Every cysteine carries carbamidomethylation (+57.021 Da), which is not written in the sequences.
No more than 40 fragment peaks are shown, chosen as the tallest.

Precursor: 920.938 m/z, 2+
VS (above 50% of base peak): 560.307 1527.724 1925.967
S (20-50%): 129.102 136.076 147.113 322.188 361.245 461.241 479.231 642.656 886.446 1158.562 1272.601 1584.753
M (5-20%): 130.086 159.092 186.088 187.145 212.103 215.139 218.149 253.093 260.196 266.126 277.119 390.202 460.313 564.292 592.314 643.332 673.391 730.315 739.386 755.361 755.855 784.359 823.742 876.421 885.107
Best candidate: ANAGPGTNGSQFFLCTAK
Confidence in the match: 99%
Competing matches: -
Modifications: only the fixed ones; Calculated mass: 1839.8574 Da; Protein: Peptidyl-prolyl cis-trans isomerase (NEMVEDRAFT_v1g237586, A7SXN2); Cleavage: one end was not made by the enzyme; Residues whose order the peaks leave open: A1-N2, P5-T7, G9-Q11, C15-T16
Explained peaks: 147.113 -> y1, 218.149 -> y2, 479.231 -> y4, 592.314 -> y5, 739.386 -> y6, 886.446 -> y7, 1158.562 -> y10, 1272.601 -> y11, 1527.724 -> y14, 1584.753 -> y15, 186.088 -> b2, 129.102 -> y1-18, 130.086 -> y1-17, 755.361 -> y14-18(2+), 755.855 -> y14-17(2+), 784.359 -> y15-17(2+), 876.421 -> y17-18(2+), 212.103 -> internal-GPG

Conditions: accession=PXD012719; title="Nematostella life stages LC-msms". Source organism: Nematostella vectensis. Peptides were produced with trypsin as the protease. Tandem mass spectra were obtained on Q Exactive. Note that fragments of known charge are reported as if singly charged.